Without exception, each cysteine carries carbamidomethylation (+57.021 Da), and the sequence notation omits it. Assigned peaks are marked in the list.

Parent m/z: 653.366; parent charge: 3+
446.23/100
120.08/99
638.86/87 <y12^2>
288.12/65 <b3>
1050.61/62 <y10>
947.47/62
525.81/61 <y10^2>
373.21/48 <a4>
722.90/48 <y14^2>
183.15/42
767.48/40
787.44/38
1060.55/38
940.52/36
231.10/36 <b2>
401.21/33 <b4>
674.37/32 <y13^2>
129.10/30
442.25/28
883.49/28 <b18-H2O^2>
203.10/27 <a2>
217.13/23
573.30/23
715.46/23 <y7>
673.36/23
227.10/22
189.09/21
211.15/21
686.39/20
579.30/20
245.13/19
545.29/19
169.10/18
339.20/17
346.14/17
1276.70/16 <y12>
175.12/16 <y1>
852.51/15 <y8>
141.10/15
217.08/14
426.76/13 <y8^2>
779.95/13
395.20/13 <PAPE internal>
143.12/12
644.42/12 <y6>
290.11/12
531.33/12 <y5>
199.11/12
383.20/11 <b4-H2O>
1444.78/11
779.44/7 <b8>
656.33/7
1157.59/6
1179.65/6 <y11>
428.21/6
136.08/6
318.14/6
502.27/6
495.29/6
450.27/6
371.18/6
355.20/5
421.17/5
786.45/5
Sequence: TEGIIPAPEPTHAIAATIR 0.99
Modified residues: none | Bond coverage: 13 of 18 | Precursor neutral mass: 1957.076 Da | Stretches of unproven order: T1-E2, P10-T11, A15-I18

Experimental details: In terms of species, the sample is from Arabidopsis thaliana. Soluble proteins from ground 6 DAS seedlings in HEPES buffer, short SDS-PAGE, in-gel trypsin digestion; nanoLC on a 40 cm C18 column, 60 min gradient, Q Exactive HF DDA (top 30). Experimental condition: strain: Col-0; genotype: wild type; material: seedlings (cotyledons); treatment: lincomycin; time: 6 days after sowing; extract: soluble protein fraction. Enzyme used for proteolysis: trypsin.